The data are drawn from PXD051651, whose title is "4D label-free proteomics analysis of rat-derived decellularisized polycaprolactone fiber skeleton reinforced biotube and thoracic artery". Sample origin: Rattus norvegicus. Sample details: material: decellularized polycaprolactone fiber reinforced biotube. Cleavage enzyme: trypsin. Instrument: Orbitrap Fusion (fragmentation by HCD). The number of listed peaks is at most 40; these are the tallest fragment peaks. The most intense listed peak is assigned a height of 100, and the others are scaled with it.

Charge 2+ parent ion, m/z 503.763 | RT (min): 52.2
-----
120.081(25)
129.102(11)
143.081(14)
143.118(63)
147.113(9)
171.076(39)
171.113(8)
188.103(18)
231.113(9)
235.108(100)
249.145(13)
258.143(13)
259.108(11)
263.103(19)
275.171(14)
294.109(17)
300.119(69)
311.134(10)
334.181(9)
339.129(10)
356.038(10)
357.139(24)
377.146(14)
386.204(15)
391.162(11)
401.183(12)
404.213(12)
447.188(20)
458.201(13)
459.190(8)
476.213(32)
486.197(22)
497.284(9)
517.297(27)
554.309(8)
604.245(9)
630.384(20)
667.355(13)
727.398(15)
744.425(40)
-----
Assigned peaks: 147.113 = y1 +K | 275.171 = y2 +Q | 404.213 = y3 +E | 517.297 = y4 +L | 630.384 = y5 +L | 744.425 = y6 +N | 263.103 = b2 +DF | 377.146 = b3 +N | 129.102 = y1-H2O | 258.143 = y2-NH3 | 386.204 = y3-H2O | 727.398 = y6-NH3 | 235.108 = a2 | 120.081 = imm(F)
Likeliest peptide: DFNLLEQK (99%)
Molecular formula: C45H71N11O15
Calculated mass: 1005.5131 Da
Bond coverage: 6 of 7
Taxon: Rattus norvegicus
Neutral mass: 1005.511 Da
Stretches of unproven order: D1-F2